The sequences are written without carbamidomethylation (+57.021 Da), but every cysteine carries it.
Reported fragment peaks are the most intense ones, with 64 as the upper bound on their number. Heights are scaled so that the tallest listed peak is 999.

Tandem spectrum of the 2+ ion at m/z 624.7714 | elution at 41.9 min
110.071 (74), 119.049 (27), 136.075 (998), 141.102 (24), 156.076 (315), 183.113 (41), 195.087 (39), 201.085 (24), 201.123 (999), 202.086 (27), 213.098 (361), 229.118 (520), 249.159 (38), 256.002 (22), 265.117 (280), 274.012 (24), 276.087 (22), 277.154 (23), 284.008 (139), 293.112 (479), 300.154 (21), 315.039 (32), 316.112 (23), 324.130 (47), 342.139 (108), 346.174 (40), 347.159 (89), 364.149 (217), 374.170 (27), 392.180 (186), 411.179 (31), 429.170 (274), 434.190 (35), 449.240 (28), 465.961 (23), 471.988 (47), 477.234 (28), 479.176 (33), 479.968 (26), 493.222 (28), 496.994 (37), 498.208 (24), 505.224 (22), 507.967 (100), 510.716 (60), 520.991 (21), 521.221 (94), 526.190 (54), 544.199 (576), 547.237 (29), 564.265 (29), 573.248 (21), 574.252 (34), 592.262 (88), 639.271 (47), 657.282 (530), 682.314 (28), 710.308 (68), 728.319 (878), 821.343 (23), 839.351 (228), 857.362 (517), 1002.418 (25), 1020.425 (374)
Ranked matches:
- DLYEAIDSEGH | confident
PTMs: none; Chemical formula: C53H77N13O22; Error: -1.9 ppm; Share of listed intensity explained: 89%; Bonds covered: 9 of 10; Source protein: Small integral membrane protein 8 (SMIM8, Q96KF7); Location: 76-86; Species: Homo sapiens; Precursor neutral mass: 1247.528 Da; Stretches of unproven order: D1-L2
Identified fragments:
201.123: a2
136.075: immonium Y
728.319: y7
544.199: y5
657.282: y6
229.118: b2
857.362: y8
293.112: internal YE
1020.425: y9
213.098: y2
156.076: y1
265.117: internal YE-28
429.170: y4
839.351: y8-18
364.149: internal YEA
392.180: b3
342.139: y3
521.221: b4
592.262: b5
110.071: immonium H
710.308: y7-18
510.716: y9^2+
526.190: y5-18
324.130: y3-18
639.271: y6-18
195.087: y2-18
249.159: internal LY-28
574.252: b5-18
564.265: a5
477.234: internal LYEA
374.170: b3-18
1002.418: y9-18
201.085: internal EA
277.154: internal LY
300.154: internal AID

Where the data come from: Sample species: Homo sapiens. Ion dissociation was performed by HCD.